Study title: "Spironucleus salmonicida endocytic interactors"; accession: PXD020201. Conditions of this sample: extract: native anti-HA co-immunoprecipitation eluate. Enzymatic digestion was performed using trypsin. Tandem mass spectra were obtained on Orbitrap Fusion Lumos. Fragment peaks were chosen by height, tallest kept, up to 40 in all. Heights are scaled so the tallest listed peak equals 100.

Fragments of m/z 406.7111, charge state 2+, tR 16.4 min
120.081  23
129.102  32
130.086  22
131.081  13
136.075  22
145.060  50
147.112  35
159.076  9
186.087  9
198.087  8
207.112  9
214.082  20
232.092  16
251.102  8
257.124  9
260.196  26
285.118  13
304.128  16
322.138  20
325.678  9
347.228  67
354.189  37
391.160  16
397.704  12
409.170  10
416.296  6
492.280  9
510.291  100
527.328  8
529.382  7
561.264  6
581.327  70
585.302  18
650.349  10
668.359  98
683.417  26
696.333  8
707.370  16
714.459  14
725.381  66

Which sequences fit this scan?
SGSAYSLK
Chance of being right: 0.99

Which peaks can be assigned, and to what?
{"147.11": "y1", "260.20": "y2", "347.23": "y3", "510.29": "y4", "581.33": "y5", "668.36": "y6", "725.38": "y7", "145.06": "b2", "232.09": "b3", "129.10": "y1-18", "130.09": "y1-17", "492.28": "y4-18", "650.35": "y6-18", "325.68": "y6-18^2", "707.37": "y7-18", "354.19": "y7-18^2", "214.08": "b3-18", "285.12": "b4-18", "397.70": "precursor-18^2", "131.08": "int(SA-28)", "159.08": "int(SA)", "251.10": "int(YS)", "304.13": "int(SAY-18)", "322.14": "int(SAY)", "409.17": "int(SAYS)", "136.08": "imm Y"}

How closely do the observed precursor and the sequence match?
A theoretical m/z of 406.7111 puts the error at +0.1 ppm.